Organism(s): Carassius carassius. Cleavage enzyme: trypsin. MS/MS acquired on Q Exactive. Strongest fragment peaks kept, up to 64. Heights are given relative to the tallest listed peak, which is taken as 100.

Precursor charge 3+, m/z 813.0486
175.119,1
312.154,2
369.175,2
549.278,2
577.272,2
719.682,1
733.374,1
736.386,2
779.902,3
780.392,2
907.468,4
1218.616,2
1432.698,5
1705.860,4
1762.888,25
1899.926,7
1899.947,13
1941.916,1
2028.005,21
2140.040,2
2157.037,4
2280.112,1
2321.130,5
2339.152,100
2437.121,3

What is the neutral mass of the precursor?
The neutral mass is 2436.124 Da, from (m/z − 1.00728) × 3.

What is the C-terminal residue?
R, arginine.

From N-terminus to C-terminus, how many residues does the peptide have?
Residues: 22.

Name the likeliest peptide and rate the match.
1. S(ph)IEGAHGFSPRPVDMSNVTLSR	high, 99%

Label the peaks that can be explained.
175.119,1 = y1
312.154,2 = b3-H3PO4
369.175,2 = b4-H3PO4
549.278,2 = unassigned
577.272,2 = b6-H3PO4
719.682,1 = y20+++
733.374,1 = unassigned
736.386,2 = y13++
779.902,3 = y14++
780.392,2 = precursor-H3PO4+++
907.468,4 = y8
1218.616,2 = y11
1432.698,5 = b14-H3PO4
1705.860,4 = y15
1762.888,25 = y16
1899.926,7 = unassigned
1899.947,13 = y17
1941.916,1 = unassigned
2028.005,21 = y19
2140.040,2 = unassigned
2157.037,4 = y20
2280.112,1 = unassigned
2321.130,5 = unassigned
2339.152,100 = unassigned
2437.121,3 = precursor